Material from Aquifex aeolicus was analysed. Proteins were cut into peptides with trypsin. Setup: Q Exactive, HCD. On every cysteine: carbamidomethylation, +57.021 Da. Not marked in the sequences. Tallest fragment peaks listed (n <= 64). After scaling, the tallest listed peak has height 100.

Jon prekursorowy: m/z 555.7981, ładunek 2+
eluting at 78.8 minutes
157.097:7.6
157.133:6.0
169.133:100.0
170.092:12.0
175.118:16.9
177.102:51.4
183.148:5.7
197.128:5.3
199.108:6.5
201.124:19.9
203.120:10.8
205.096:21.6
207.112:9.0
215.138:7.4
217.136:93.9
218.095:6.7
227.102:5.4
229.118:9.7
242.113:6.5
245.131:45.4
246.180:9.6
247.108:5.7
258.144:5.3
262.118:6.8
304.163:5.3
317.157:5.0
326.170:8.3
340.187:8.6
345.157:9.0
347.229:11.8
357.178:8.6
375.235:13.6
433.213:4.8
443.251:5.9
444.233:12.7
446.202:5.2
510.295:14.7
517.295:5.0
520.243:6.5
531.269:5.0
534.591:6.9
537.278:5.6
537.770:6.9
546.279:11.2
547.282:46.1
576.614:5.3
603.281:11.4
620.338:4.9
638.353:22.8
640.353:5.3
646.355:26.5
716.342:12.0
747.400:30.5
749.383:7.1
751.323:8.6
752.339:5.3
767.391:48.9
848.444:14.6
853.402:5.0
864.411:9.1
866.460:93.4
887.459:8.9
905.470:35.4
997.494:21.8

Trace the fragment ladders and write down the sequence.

Precursor (2+) at m/z 555.7981: neutral mass 1109.582 Da.

The y ions, taken from the C-terminus, build up from water plus a proton (19.018):
y2 246.180: +227.162 = a gap that fits K + V (order open)
y3 347.229: +101.049 = T
y4 510.295: +163.066 = Y
y5 638.353: +128.058 = Q
y6 767.391: +129.038 = E
y7 866.460: +99.069 = V
y8 997.494: +131.034 = M
Final y -> MH+: 113.09 = L/I

So far the sequence reads LMVEQYT[227.162 Da], with masses in place of the unread parts. Any L could be I.

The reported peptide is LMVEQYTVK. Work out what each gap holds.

VK weighs 227.163, for the gap of 227.162.
Its calculated mass is 1109.579 Da, and the precursor gives 1109.582.

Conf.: 0.99
Matched peaks: internal TV (201.124); a(2) (217.136); internal VE (229.118); b(2) (245.131); y(2) (246.180); y(3) (347.229); internal VEQ (357.178); y(4) (510.295); precursor-NH3++ (547.282); y(5)-H2O (620.338); y(5) (638.353); y(6)-H2O (749.383); y(6) (767.391); y(7)-H2O (848.444); y(7) (866.460); y(8) (997.494)